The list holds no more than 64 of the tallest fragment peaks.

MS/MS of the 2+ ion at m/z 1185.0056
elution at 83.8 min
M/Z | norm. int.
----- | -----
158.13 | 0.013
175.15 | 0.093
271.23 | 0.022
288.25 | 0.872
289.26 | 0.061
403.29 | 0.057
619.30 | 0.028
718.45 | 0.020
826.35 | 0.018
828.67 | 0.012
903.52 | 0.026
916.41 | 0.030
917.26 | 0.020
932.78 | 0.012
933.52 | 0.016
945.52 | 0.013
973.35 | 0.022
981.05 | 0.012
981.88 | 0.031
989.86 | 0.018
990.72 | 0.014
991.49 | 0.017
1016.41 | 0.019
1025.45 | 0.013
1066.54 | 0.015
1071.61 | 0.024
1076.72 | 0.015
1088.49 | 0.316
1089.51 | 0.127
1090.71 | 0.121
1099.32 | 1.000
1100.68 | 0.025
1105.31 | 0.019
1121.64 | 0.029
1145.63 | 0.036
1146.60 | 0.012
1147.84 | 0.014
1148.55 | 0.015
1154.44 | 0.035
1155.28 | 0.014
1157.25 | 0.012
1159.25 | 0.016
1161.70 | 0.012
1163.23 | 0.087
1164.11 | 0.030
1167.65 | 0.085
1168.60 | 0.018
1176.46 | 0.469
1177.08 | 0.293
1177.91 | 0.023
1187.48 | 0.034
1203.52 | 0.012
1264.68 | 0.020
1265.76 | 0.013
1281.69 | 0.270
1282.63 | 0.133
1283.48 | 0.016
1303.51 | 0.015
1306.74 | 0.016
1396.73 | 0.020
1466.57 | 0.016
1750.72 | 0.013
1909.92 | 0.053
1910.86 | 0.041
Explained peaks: no assignments
Interpretation: unidentified

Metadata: Plasma EVs isolated by size-exclusion chromatography, digested with PreOmics kit, analysed on EASY-nLC 1200 with Orbitrap Fusion Lumos, DDA, 90 min gradient. The sample: material: plasma extracellular vesicles. Enzyme: trypsin. Instrument: Orbitrap Fusion Lumos; fragmentation: HCD. Fragment m/z values are accurate only to about 0.5.